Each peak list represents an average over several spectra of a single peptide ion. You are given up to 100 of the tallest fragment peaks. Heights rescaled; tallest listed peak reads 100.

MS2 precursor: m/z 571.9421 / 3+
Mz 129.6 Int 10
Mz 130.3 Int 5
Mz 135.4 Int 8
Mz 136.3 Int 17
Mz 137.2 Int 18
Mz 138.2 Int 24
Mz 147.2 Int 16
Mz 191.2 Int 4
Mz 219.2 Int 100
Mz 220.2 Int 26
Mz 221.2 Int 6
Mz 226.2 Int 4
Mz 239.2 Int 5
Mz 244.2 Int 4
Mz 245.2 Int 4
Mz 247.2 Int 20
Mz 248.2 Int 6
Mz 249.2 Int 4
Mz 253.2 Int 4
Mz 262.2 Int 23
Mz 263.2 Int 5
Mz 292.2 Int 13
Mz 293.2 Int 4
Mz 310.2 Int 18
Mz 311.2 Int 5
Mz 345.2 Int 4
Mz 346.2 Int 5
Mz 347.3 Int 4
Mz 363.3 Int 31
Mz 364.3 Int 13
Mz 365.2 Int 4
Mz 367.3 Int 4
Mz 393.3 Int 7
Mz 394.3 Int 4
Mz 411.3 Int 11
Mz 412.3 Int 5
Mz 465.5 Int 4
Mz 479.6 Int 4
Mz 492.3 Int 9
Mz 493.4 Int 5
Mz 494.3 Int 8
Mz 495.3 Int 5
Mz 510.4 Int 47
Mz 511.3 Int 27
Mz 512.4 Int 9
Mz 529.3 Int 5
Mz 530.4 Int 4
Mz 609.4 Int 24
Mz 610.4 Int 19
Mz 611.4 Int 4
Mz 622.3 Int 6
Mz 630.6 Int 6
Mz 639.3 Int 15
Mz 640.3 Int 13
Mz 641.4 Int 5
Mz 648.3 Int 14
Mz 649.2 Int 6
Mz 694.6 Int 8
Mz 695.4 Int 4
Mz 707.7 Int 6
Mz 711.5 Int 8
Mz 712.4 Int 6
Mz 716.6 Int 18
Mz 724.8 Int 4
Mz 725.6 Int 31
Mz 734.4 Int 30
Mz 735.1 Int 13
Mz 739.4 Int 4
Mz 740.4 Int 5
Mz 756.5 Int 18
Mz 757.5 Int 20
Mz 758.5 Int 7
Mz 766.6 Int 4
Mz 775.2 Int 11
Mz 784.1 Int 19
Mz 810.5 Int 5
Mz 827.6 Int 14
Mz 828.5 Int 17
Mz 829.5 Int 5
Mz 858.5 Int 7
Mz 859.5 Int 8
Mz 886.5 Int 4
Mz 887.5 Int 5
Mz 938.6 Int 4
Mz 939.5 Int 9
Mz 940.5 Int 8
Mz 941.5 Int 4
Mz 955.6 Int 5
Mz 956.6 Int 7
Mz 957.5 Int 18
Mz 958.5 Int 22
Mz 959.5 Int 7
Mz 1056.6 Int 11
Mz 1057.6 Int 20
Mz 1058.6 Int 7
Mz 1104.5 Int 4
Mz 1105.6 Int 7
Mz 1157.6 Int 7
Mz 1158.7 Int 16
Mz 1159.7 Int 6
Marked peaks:
m/z 147.2: y1
m/z 262.2: y2
m/z 363.3: y3
m/z 510.4: y4
m/z 609.4: y5
m/z 756.5: y6
m/z 827.6: y7
m/z 956.6: y8
m/z 1057.6: y9
m/z 529.3: y9++
m/z 1158.7: y10
m/z 648.3: y11++
m/z 734.4: y13++
m/z 784.1: y14++
m/z 247.2: b2
m/z 887.5: b8
m/z 958.5: b9
m/z 1105.6: b10
m/z 244.2: y2-H2O
m/z 345.2: y3-H2O
m/z 346.2: y3-NH3
m/z 492.3: y4-H2O
m/z 739.4: y6-NH3
m/z 938.6: y8-H2O
m/z 939.5: y8-NH3
m/z 725.6: y13-H2O++
m/z 740.4: b7-H2O
m/z 219.2: a2
m/z 639.3: b6-H2O or y11-H2O++
m/z 959.5: b9 iso1
m/z 1058.6: y9 iso1
m/z 1159.7: y10 iso1
Candidates, best first:
  FVGDHTTQ(deam)AFVFTDK | firm
Elemental formula: C79H112N18O25
Matched intensity: 49%
Bonds covered: 13 of 14
Residues whose order the peaks leave open: G3-D4

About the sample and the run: The sample is from Zea mays. The fragmentation method was HCD. Fragment tolerance: 0.5 m/z.